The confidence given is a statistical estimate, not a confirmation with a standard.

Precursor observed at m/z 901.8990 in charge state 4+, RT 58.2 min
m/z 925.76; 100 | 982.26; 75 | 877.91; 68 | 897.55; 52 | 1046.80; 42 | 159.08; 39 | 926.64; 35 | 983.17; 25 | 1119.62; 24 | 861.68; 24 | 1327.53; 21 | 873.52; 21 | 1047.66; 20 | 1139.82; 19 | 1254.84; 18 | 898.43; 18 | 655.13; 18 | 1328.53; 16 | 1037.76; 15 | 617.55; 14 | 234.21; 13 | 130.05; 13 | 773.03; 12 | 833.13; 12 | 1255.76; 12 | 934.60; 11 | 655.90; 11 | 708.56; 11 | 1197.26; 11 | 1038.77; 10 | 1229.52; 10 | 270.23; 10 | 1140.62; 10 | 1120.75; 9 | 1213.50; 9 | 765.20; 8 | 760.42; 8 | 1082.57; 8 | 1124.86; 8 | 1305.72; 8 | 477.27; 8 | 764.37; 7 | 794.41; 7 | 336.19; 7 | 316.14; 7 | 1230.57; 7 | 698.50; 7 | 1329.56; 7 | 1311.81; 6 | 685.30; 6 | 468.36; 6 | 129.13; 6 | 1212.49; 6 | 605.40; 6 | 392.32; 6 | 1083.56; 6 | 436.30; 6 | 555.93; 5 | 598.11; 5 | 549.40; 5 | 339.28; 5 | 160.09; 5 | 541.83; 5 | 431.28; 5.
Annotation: y2 +SK 234.21, y4 +NE 477.27, y5 +K 605.40, y9 1082.57, y9^2 541.83, y14^2 764.37, y15^2 +H 833.13, y16^2 +G 861.68, y18^2 +GA 925.76, y18^3 617.55, y19^2 +I 982.26, y19^3 655.13, y20^2 +E 1046.80, y22^2 +DW 1197.26, y23^2 +D 1254.84, b2 +RL 270.23, b6 794.41, b10 1212.49, y1-17 130.05, b3-98 339.28, b11-98 1229.52, b12-98^2 708.56, b13-98^2 773.03, b23-98^2 1213.50, y21^3 or b20^3 760.42, y20-18^2 or b28-18^3 1037.76, y21^2 or b20^2 1139.82, b11 or y12 1327.53, imm(W) 159.08, y9 M+1 1083.56, b11-98 M+1 1230.57
Candidate: RLS[Phospho]ENNCSLDDWEIGAGHLSSSAFNSEKNESK (moderate, 80%) or RLSENNCS[Phospho]LDDWEIGAGHLSSSAFNSEKNESK (very weak, 10%)
Localization is not certain.
Source protein: LIM domain and actin-binding protein 1 (Lima1, Q9ERG0)
Measured neutral mass: 3603.567 Da

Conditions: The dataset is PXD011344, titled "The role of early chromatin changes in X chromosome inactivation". The biological material was derived from Mus musculus. The sample: strain: TX1072 female embryonic stem cell line or derived clone; material: embryonic stem cell nuclear extract; extract: anti-FLAG immunoprecipitation, on-bead digest. The digest was prepared with trypsin. Tandem mass spectra were obtained on Orbitrap Fusion by means of HCD fragmentation. MS2 resolution: low (0.5 m/z tolerance).